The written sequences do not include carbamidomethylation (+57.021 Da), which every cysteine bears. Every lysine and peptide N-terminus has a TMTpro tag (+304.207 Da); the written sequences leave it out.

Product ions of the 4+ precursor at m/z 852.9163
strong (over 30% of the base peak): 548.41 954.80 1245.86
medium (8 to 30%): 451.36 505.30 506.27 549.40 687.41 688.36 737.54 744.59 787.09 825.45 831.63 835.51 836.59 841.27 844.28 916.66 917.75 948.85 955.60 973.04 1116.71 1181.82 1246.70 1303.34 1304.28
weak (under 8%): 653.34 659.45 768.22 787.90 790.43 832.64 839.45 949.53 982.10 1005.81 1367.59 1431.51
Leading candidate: NYVDQYSEVAVQMMMHMQDQQPK
ID confidence: very likely, 90%
Modified residues: only the fixed ones; Elemental formula: C134[13C]14H232N34[15N]4O45S4; Calculated mass: 3407.6268 Da; Mass error: +2.7 ppm; Intensity explained: 41%; From protein: Prosaposin (Psap, A0ABZ3NN69); Residues the ladder does not order: N1-A10, Q12-M13, M15-M17
Annotated peaks:
y1: 451.36
y2: 548.41
b10++: 737.54
b11++: 787.09
b13++: 916.66
b14++: 982.10
b17++: 1181.82
b18++: 1245.86
b19++: 1303.34
b20++: 1367.59
b21++: 1431.51
y3-NH3: 659.45
b14-H2O++: 973.04
a3: 653.34
y2 13C: 549.40

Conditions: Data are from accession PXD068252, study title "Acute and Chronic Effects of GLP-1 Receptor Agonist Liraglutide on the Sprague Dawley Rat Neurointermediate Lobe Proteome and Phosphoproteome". Source organism: Rattus norvegicus. The proteins had been digested by trypsin. The peptide ions were fragmented by CID; the mass spectrometer was Orbitrap Fusion Lumos. Fragment tolerance: 0.5 m/z.